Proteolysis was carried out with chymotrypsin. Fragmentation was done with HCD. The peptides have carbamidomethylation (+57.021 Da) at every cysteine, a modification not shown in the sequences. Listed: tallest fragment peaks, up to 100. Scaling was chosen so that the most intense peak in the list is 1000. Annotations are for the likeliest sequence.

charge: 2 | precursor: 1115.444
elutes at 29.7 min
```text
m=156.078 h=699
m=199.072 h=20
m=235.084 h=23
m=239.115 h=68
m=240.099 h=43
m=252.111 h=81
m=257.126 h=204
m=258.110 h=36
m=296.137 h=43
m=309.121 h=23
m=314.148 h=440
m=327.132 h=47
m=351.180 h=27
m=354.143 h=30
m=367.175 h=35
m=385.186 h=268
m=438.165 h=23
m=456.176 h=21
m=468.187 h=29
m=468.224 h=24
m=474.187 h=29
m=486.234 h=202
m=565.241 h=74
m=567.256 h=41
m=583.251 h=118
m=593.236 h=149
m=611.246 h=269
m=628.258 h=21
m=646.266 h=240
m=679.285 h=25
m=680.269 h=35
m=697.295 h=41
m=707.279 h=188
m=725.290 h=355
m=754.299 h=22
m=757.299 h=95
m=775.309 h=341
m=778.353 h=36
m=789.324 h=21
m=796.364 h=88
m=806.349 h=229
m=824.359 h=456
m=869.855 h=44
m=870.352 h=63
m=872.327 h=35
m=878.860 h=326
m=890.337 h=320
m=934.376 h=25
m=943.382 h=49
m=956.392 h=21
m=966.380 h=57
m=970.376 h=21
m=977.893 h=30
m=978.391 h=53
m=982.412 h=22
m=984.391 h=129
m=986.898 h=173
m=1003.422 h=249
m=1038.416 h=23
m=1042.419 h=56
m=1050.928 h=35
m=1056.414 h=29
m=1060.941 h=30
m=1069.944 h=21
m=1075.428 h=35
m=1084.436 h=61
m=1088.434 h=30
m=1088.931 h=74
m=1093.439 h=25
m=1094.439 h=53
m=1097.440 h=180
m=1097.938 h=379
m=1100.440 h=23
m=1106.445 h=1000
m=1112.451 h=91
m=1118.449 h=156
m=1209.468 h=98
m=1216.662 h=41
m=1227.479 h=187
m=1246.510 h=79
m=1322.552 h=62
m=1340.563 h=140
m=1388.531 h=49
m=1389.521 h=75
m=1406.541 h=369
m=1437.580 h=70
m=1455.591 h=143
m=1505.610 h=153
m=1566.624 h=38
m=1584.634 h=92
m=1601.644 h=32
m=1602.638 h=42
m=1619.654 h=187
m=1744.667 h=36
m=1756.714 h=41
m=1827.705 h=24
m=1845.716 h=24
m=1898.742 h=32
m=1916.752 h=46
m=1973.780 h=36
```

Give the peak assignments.
156.08 [y1 +H]; 257.13 [y2 +T]; 314.15 [y3 +G]; 385.19 [y4 +A]; 486.23 [y5 +T]; 646.27 [y6 +C]; 775.31 [y7 +E]; 890.34 [y8 +D]; 1003.42 [y9 +I]; 1118.45 [y10 +D]; 1246.51 [y11 +Q]; 1406.54 [y12 +C]; 1505.61 [y13 +V]; 1619.65 [y14 +N]; 1756.71 [y15 +H]; 878.86 [y15^2+]; 943.38 [y16^2+ +E]; 986.90 [y17^2+ +S]; 1050.93 [y18^2+ +Q]; 258.11 [b2 +EQ]; 474.19 [b4 +SE]; 611.25 [b5 +H]; 725.29 [b6 +N]; 824.36 [b7 +V]; 984.39 [b8 +C]; 1112.45 [b9 +Q]; 1227.48 [b10 +D]; 1340.56 [b11 +I]; 1455.59 [b12 +D]; 1584.63 [b13 +E]; 1744.67 [b14 +C]; 1845.72 [b15 +T]; 1916.75 [b16 +A]; 1973.78 [b17 +G]; 239.12 [y2-18]; 296.14 [y3-18]; 367.18 [y4-18]; 468.22 [y5-18]; 628.26 [y6-18]; 757.30 [y7-18]; 872.33 [y8-18]; 1100.44 [y10-18]; 1388.53 [y12-18]; 1389.52 [y12-17]; 1601.64 [y14-18]; 1602.64 [y14-17]; 869.86 [y15-18^2+]; 870.35 [y15-17^2+]; 934.38 [y16-18^2+]; 977.89 [y17-18^2+]; 1042.42 [y18-17^2+]; 240.10 [b2-18]; 327.13 [b3-18]; 456.18 [b4-18]; 593.24 [b5-18]; 707.28 [b6-18]; 806.35 [b7-18]; 966.38 [b8-18]; 1094.44 [b9-18]; 1209.47 [b10-18]; 1322.55 [b11-18]; 1437.58 [b12-18]; 1566.62 [b13-18]; 1827.71 [b15-18]; 1898.74 [b16-18]; 978.39 [b17-18^2+]; 583.25 [a5]; 697.30 [a6]; 796.36 [a7]; 956.39 [a8]; 1106.45 [p-18^2+]; 252.11 [internal HN]; 351.18 [internal HNV]; 354.14 [internal SEH]; 468.19 [internal SEHN]

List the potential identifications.
EQSEHNVCQDIDECTAGTH (secure, 99%)

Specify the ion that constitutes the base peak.
For m/z 1106.445, the assignment is p-18^2+: the whole peptide after loss of water.